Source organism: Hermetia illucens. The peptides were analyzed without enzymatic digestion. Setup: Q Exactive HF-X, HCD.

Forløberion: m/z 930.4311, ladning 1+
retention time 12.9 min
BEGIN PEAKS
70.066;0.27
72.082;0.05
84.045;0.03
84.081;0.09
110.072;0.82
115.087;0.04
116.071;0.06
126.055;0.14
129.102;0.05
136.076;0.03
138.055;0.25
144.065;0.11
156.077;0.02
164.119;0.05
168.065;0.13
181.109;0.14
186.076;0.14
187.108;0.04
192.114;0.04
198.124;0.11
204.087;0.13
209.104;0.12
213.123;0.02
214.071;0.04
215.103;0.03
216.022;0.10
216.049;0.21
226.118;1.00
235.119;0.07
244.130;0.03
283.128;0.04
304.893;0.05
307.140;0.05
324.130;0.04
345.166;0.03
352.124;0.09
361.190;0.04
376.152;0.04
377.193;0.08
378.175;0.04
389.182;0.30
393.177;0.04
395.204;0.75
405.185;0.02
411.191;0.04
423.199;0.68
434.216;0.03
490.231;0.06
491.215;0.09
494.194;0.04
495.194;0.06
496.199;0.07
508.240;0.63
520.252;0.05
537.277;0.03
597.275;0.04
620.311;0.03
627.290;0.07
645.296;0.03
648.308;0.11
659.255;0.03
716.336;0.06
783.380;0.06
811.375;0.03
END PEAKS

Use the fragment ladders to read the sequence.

At charge 1+, a precursor m/z of 930.4311 gives a neutral mass of 929.424 Da.

Beginning at water plus a proton (19.018), read the y ions from the C-terminus:
y2 283.128: +264.110 = a gap that could be T + Y
y3 411.191: +128.063 = Q
y4 508.240: +97.049 = P
y5 645.296: +137.056 = H
y6 716.336: +71.040 = A
Remaining mass between the last y ion and MH+: 214.10 = a gap that could be D + V

b series, read from the N-terminus, starting from a proton (1.007):
b2 215.103: +214.096 = a gap that could be D + V
b4 423.199: +208.096 = a gap that could be A + H
b5 520.252: +97.053 = P
b6 648.308: +128.056 = Q
b7 811.375: +163.067 = Y
MH+ minus water minus the last b ion: 101.05 = T

Together the steps give [214.096]AHPQYT, with each open stretch written as its mass.

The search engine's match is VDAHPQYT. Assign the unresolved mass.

VD accounts for the 214.096 gap (calc. 214.095).
Whole peptide: calculated 929.424 Da, measured 929.424.

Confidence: 0.99
Marked peaks: 283.128 y2, 411.191 y3, 508.240 y4, 645.296 y5, 716.336 y6, 215.103 b2, 423.199 b4, 520.252 b5, 648.308 b6, 811.375 b7, 393.177 y3-18, 490.231 y4-18, 491.215 y4-17, 627.290 y5-18, 405.185 b4-18, 187.108 a2, 395.204 a4, 620.311 a6, 783.380 a7, 324.130 DAH internal, 389.182 PQY internal, 434.216 AHPQ internal, 70.066 Imm-P, 72.082 Imm-V, 84.045 Imm-Q-17, 110.072 Imm-H, 136.076 Imm-Y